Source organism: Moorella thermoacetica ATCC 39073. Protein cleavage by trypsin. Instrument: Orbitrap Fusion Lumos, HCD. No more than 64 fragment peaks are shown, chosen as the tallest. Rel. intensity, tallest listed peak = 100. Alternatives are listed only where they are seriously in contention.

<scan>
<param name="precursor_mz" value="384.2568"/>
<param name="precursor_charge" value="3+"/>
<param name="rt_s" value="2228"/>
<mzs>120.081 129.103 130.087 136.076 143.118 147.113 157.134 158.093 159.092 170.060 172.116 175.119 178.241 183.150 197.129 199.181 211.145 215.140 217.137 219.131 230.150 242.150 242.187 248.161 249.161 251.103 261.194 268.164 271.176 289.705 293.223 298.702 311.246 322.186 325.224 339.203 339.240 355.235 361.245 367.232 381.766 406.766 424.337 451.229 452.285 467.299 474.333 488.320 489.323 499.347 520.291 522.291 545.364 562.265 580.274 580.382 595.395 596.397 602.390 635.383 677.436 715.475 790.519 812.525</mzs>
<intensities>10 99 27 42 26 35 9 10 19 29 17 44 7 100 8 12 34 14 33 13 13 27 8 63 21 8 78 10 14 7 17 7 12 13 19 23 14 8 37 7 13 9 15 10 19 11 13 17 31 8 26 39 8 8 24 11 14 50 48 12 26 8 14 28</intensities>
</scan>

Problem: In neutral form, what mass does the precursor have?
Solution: Neutral mass: 1149.749 Da; formula: (m/z − 1.00728) × 3.

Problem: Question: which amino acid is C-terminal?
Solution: It is lysine (K).

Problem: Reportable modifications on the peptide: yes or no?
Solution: The answer is no.

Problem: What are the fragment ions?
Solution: 183.150 = a2+; 129.103 = y1-H2O+; 248.161 = y2+; 602.390 = y6+; 361.245 = y3+; 147.113 = y1+; 211.145 = b2+; 812.525 = y8+; 242.150 = internal-IGA; 130.087 = y1-NH3+; 677.436 = b7+; 339.203 = internal-PIGA; 452.285 = internal-PIGAI; 339.240 = b3+; 790.519 = b8+; 230.150 = y2-H2O+; 474.333 = y4+; 311.246 = a3+; 268.164 = internal-PIG; 406.766 = y8++; 715.475 = y7+; 355.235 = internal-IGAI; 545.364 = y5+

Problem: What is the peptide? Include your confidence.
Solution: PLKPIGAIITK - 0.99

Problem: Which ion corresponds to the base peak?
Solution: The signal at m/z 183.150 corresponds to a2+, namely the first 2 residues (PL), charge 1+, minus CO.